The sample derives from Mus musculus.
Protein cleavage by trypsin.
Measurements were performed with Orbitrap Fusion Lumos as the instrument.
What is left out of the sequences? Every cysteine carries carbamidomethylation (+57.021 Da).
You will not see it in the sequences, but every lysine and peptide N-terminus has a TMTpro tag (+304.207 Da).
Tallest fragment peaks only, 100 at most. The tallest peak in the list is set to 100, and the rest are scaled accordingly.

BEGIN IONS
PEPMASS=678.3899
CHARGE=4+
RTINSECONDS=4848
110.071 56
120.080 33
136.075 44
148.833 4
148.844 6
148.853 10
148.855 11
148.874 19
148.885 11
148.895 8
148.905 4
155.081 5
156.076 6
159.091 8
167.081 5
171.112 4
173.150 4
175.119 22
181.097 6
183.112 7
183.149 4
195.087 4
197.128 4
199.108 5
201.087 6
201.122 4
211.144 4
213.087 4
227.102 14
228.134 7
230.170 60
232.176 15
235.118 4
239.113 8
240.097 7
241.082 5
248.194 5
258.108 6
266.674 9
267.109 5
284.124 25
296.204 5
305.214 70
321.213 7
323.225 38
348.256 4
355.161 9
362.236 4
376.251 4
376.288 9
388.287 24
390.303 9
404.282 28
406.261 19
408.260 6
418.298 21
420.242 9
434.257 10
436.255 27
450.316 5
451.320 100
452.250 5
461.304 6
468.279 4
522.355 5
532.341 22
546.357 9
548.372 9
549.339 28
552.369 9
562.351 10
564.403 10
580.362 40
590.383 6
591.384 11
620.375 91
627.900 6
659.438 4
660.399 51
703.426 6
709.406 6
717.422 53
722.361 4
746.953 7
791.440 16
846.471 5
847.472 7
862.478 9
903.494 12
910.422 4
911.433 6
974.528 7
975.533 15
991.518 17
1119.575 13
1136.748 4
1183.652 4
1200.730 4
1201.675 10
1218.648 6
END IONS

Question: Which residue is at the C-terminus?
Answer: Residue: lysine (K).

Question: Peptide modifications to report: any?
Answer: None to report.

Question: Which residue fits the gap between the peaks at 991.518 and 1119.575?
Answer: gap=128.057; residue=glutamine (Q); residue mass=128.059

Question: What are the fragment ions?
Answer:
m/z 110.071: immonium H
m/z 305.214: cleaved tag
m/z 376.288: a1
m/z 404.282: b1
m/z 451.320: y1
m/z 532.341: b2
m/z 562.351: y2-18
m/z 580.362: y2
m/z 627.900: y5(2+)
m/z 660.399: b3
m/z 709.406: y3
m/z 746.953: y7(2+)
m/z 791.440: b4
m/z 862.478: b5
m/z 991.518: b6
m/z 1119.575: b7
m/z 1218.648: b8

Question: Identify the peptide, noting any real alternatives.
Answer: VQQMAEQVHTLKEEK
Confidence: 99%
Not ruled out: none

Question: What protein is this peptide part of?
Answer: Golgin subfamily A member 2 (Golga2, Q921M4), residues 411 to 425.

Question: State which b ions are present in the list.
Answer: b1, b2, b3, b4, b5, b6, b7 and b8.